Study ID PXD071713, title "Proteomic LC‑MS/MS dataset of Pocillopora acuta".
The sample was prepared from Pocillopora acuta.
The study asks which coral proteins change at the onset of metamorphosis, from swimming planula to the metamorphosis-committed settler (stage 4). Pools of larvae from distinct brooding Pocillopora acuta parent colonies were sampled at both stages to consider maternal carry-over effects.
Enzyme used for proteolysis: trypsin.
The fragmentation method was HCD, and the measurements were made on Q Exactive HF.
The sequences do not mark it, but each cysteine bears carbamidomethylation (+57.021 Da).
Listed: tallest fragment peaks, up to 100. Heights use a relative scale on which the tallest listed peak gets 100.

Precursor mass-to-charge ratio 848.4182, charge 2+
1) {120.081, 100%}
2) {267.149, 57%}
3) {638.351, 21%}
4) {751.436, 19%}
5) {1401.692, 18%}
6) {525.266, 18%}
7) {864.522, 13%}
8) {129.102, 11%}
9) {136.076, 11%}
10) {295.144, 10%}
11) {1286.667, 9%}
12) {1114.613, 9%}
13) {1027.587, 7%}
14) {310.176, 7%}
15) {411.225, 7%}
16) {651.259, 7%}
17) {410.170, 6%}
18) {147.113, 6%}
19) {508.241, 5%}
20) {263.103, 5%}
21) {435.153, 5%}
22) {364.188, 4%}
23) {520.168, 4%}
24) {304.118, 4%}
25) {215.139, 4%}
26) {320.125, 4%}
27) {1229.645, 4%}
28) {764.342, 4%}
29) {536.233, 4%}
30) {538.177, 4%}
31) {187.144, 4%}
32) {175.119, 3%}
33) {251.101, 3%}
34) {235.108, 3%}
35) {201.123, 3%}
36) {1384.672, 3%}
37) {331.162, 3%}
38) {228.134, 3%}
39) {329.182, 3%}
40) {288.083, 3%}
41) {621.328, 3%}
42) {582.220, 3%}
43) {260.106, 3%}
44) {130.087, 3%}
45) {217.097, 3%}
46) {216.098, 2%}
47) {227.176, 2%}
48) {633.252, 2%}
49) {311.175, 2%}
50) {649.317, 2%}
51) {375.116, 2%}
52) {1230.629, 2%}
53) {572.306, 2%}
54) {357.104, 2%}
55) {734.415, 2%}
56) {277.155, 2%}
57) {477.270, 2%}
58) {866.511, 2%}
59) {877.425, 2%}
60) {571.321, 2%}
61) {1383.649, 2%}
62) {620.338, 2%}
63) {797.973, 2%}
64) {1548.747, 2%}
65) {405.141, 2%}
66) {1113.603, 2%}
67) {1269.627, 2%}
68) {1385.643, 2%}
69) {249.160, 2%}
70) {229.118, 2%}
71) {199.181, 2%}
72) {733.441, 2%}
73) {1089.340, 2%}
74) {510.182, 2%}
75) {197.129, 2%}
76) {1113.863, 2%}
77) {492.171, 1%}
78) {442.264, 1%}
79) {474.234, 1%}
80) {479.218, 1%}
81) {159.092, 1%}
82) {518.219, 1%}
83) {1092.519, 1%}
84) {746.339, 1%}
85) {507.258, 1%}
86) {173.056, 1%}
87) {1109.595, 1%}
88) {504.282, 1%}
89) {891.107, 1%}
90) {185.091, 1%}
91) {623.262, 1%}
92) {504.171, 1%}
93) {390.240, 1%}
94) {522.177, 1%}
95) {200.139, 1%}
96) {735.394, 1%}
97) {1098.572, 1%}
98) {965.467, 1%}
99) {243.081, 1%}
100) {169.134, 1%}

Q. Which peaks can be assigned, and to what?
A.
immonium F	120.081
y1-H2O	129.102
y1-NH3	130.087
immonium Y	136.076
y1	147.113
int(DG)	173.056
int(II-CO)	199.181
int(LN-CO)	200.139
int(NT)	216.098
int(II)	227.176
int(LN)	228.134
int(FD-CO)	235.108
int(YI-CO)	249.160
int(SY)	251.101
int(FD)	263.103
a2	267.149
int(YI)	277.155
int(DGD)	288.083
b2	295.144
y2	310.176
int(FDG)	320.125
int(LNT)	329.182
int(SYI)	364.188
int(DGDS)	375.116
int(YII)	390.240
b3	410.170
y3	411.225
int(FDGD)	435.153
int(ILNT)	442.264
int(SYII)	477.270
y4-H2O	507.258
y4-NH3	508.241
y4	525.266
b5	582.220
y5-H2O	620.338
y5-NH3	621.328
y5	638.351
y6-NH3	734.415
y6	751.436
y7	864.522
y8	1027.587
y9	1114.613
y10	1229.645
y11-NH3	1269.627
y11	1286.667
y12-NH3	1384.672
y12	1401.692
y13	1548.747

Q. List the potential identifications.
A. FFDGDSYIILNTYK
Conf.: firm

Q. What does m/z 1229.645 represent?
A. The annotation at m/z 1229.645 is y10, which stands for the last 10 residues (DSYIILNTYK), charge 1+.

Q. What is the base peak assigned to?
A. Ion immonium F is the peak at m/z 120.081: the immonium ion of phenylalanine.

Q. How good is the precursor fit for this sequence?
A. With a calculated m/z of 848.4169, the error comes to +1.6 ppm.

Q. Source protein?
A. Gelsolin-like domain-containing protein (pdam_00008586, A0A3M6U7U8, Pocillopora damicornis), residues 69 to 82 (shared; other genes: 1).